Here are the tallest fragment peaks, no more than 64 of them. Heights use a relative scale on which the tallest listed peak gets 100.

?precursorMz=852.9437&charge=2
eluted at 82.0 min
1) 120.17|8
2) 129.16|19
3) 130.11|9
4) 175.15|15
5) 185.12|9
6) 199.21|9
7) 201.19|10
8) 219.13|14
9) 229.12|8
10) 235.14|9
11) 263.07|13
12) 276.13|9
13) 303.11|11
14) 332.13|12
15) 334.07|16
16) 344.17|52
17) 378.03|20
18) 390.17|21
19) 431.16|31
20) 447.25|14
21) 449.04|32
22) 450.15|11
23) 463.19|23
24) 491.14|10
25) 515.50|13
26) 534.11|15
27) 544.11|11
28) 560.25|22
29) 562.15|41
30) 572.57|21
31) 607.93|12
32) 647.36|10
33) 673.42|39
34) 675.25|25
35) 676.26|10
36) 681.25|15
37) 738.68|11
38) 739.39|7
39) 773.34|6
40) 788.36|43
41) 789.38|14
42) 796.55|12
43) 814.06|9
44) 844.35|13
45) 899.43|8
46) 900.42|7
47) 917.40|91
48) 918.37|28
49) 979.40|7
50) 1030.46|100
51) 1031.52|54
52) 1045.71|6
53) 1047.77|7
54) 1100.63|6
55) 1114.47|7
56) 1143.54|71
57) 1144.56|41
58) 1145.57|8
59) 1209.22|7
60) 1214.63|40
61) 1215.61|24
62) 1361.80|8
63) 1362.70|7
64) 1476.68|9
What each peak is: y1 +R 175.15 | y2 +Q 303.11 | y3 +K 431.16 | y4 +E 560.25 | y5 +L 673.42 | y7 +ED 917.40 | y8 +L 1030.46 | y9 +L 1143.54 | y9^2 572.57 | y10 +A 1214.63 | y10^2 607.93 | y11 +F 1361.80 | y11^2 681.25 | y12 +D 1476.68 | y13^2 +D 796.55 | b2 +LD 229.12 | b3 +D 344.17 | b4 +F 491.14 | b5 +A 562.15 | b6 +L 675.25 | b5-H2O 544.11 | a2 201.19 | a4 463.19 | a5 534.11 | a6 647.36 | y6 or b7 788.36 | immonium F 120.17 | b6 13C 676.26 | y7 13C 918.37 | y8 13C 1031.52 | y9 13C 1144.56 | y10 13C 1215.61 | y11 13C 1362.70
Plausible peptides:
* LDDFALLEDLEKQR (confidence 99%)
Calculated monoisotopic mass: 1703.8730 Da; Mass error: -0.1 ppm; Explained intensity: 72%; Backbone bonds with an ion: 12 of 13; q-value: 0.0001; Precursor neutral mass: 1703.873 Da; Stretches of unproven order: E8-D9

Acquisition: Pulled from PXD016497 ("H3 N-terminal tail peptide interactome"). The biological source of the sample is Xenopus laevis. The sample: material: egg extract; extract: biotinylated H3.3 N-terminal tail peptide pull-down, streptavidin beads. Proteolysis was carried out with trypsin. Instrument: Orbitrap Fusion, HCD. The fragment scans are low resolution (about ±0.5 m/z).